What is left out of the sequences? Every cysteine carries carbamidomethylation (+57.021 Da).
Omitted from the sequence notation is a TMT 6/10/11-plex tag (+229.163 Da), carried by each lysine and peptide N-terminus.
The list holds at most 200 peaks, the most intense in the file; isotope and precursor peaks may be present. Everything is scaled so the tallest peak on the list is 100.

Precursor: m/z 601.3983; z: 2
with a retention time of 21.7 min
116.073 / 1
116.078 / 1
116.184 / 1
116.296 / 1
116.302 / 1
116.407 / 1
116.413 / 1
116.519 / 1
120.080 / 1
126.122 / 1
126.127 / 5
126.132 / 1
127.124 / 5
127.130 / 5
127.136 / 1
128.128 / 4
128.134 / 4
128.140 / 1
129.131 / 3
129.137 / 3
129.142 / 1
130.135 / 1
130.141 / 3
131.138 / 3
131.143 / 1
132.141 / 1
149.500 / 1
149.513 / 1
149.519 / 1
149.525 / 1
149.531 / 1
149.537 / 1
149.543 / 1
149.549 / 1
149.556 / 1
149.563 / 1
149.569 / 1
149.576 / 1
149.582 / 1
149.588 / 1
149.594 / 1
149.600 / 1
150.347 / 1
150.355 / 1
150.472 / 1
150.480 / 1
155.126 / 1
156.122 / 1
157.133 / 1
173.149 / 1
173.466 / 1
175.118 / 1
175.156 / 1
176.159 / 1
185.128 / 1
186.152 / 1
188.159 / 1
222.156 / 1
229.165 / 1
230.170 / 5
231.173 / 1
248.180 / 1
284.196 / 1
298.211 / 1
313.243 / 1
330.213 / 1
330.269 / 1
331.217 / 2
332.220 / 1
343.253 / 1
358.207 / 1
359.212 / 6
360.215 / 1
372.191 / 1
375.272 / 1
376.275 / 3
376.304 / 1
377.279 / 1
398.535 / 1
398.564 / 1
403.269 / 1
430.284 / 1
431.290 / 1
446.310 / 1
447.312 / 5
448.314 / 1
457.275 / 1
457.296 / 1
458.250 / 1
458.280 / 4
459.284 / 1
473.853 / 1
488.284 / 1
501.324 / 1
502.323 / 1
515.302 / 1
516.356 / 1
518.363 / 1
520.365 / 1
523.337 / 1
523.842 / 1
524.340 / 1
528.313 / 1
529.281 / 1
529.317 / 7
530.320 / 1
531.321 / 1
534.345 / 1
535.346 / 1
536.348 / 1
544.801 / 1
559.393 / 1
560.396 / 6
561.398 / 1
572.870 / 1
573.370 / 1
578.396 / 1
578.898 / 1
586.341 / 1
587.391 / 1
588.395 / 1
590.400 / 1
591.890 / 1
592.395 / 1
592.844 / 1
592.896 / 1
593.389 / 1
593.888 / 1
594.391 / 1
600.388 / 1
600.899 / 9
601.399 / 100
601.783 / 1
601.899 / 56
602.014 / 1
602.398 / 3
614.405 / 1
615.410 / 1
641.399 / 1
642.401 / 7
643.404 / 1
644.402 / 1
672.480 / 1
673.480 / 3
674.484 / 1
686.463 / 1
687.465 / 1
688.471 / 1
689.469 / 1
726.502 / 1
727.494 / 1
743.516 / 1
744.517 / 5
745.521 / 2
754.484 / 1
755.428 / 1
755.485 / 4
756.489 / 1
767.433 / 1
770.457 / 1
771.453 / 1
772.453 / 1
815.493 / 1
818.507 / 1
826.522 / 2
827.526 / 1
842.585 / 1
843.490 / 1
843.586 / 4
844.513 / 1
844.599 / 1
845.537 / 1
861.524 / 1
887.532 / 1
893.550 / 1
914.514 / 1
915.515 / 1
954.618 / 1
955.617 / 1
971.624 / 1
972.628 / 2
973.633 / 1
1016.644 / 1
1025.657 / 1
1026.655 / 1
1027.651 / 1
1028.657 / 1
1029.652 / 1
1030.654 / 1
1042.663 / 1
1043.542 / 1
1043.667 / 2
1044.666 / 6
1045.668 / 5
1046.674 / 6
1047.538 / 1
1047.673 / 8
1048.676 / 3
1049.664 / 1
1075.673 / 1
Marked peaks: 126.122 = tag reporter, 126.127 = tag reporter, 126.132 = tag reporter, 127.124 = tag reporter, 127.130 = tag reporter, 127.136 = tag reporter, 128.128 = tag reporter, 128.134 = tag reporter, 128.140 = tag reporter, 129.131 = tag reporter, 129.137 = tag reporter, 129.142 = tag reporter, 130.135 = tag reporter, 130.141 = tag reporter, 131.138 = tag reporter, 131.143 = tag reporter, 132.141 = tag reporter iso1, 157.133 = int(AI-CO), 185.128 = int(AI), 230.170 = whole tag, 231.173 = whole tag iso1, 284.196 = int(VAI), 298.211 = int(AIL), 331.217 = a1, 332.220 = a1 iso1, 359.212 = b1, 360.215 = b1 iso1, 376.275 = y1, 377.279 = y1 iso1, 430.284 = a2, 431.290 = a2 iso1, 447.312 = y2, 448.314 = y2 iso1, 458.280 = b2, 459.284 = b2 iso1, 501.324 = a3, 502.323 = a3 iso1, 529.317 = b3, 530.320 = b3 iso1, 531.321 = b3 iso2, 560.396 = y3, 561.398 = y3 iso1, 592.395 = precursor-H2O++, 592.896 = precursor-H2O++ iso1, 601.399 = precursor++, 601.899 = precursor++ iso1, 602.398 = precursor++ iso2, 614.405 = a4, 615.410 = a4 iso1, 642.401 = b4, 643.404 = b4 iso1, 644.402 = b4 iso2, 673.480 = y4, 674.484 = y4 iso1, 727.494 = y5-NH3, 744.517 = y5, 745.521 = y5 iso1, 755.485 = b5, 756.489 = b5 iso1, 826.522 = b6, 827.526 = b6 iso1, 843.586 = y6
Candidates:
1. EVAILAK 0.99
PTMs: only the fixed ones
Error: -2.3 ppm
Explained intensity: 82%
Bonds covered: 6 of 6
Protein match: 5-methyltetrahydropteroyltriglutamate--homocysteine S-methyltransferase (CTHT_0023250, G0S4R4)
Location: 363-369
Precursor neutral mass: 1200.782 Da
Stretches of unproven order: none

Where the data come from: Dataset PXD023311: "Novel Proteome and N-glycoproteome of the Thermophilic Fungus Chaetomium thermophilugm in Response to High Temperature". Organism of origin: Thermochaetoides thermophila. The sample: strain: CGMCC 3.17990; material: mycelium; medium: CCM medium; time: 3 days growth; temperature: 30, 50 and 55 °C mixed in one TMT set; fraction: 10. The peptides come from proteins digested with trypsin. Peptides were fragmented with HCD and the spectra were recorded on Q Exactive Plus.